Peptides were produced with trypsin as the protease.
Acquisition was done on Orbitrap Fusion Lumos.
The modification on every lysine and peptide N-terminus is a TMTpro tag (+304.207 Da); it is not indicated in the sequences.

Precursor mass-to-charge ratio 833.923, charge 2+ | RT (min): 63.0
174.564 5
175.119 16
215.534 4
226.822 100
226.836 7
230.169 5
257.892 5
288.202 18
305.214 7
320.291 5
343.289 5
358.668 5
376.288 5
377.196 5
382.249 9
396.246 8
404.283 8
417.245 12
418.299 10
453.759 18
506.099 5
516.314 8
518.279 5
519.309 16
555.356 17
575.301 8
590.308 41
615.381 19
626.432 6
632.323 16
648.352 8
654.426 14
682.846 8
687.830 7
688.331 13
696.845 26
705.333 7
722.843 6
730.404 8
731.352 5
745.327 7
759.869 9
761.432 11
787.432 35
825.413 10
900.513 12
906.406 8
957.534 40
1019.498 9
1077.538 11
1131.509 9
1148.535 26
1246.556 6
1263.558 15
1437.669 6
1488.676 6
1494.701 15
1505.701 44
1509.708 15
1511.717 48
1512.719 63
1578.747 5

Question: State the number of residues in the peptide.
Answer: 12 residues in total.

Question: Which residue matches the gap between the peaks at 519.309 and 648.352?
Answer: The step is 129.043; glutamine (Q) with deamidation has residue mass 129.043 and matches it.

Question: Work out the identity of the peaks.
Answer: 175.119 is y1 | 377.196 is y3 | 590.308 is y5 | 705.333 is y6 | 906.406 is y8 | 1019.498 is y9 | 1148.535 is y10 | 1263.558 is y11 | 404.283 is b1 | 519.309 is b2 | 648.352 is b3 | 761.432 is b4 | 1077.538 is b7 | 1131.509 is y10-NH3 | 376.288 is a1 | 825.413 is parent-NH3^2+ | 305.214 is tag ion

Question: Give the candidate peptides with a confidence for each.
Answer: {"VDQ[Deamidated]LSNDVNAMR": 0.99}